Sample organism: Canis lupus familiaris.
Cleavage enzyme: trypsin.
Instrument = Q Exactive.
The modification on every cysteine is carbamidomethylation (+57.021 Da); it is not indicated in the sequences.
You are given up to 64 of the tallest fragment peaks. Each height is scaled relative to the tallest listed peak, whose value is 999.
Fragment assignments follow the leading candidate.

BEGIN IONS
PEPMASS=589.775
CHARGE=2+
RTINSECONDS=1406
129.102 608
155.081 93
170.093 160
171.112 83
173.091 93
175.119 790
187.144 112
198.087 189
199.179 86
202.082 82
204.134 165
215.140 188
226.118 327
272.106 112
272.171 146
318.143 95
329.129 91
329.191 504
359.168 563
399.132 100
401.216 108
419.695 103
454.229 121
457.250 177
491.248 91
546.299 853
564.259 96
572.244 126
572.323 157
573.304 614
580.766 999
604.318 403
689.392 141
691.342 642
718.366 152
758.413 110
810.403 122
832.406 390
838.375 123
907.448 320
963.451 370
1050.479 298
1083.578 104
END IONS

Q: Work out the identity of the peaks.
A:
y1 +R: 175.119
y2 +P: 272.171
y3 +G: 329.191
y4 +Q: 457.250
y5 +F: 604.318
y6 +N: 718.366
y7 +N: 832.406
y8 +M: 963.451
y9 +S: 1050.479
b2-H2O: 198.087
b3-H2O: 329.129
prec-H2O++: 580.766
int(GP): 155.081

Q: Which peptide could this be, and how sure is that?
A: QSMNNFQGPR - 0.99